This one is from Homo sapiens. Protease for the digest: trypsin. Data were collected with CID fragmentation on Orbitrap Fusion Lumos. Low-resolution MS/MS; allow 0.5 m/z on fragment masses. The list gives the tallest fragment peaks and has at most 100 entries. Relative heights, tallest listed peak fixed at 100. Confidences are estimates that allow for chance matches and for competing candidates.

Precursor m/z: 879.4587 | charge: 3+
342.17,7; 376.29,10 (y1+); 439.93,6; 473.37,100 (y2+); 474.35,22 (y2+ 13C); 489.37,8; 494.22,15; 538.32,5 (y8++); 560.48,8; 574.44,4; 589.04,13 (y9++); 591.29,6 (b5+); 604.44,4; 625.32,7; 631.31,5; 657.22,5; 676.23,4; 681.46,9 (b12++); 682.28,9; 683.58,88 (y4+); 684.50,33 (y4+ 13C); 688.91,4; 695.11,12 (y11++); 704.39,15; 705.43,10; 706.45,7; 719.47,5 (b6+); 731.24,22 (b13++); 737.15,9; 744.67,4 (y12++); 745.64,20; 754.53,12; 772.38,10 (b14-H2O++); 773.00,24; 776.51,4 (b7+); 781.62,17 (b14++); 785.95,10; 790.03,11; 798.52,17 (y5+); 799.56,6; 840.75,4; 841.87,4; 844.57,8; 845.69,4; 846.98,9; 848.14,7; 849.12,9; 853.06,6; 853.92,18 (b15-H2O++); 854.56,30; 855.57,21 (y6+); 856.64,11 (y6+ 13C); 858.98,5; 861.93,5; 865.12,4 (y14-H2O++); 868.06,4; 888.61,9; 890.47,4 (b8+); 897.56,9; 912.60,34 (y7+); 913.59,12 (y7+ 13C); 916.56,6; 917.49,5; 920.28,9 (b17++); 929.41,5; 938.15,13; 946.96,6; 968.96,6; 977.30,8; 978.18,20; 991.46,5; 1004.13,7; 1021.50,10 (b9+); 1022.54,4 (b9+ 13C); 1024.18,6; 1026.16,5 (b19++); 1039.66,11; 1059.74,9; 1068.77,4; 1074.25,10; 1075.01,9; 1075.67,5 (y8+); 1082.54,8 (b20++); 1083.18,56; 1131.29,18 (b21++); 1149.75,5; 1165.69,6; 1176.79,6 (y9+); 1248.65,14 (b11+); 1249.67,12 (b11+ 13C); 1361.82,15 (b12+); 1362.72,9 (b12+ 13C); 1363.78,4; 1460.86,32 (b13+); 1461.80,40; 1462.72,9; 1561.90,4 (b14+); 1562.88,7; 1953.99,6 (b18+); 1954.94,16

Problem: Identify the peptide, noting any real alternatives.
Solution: YTPTQQGNMQVLVTYGGDPIPK(tmt) - 0.99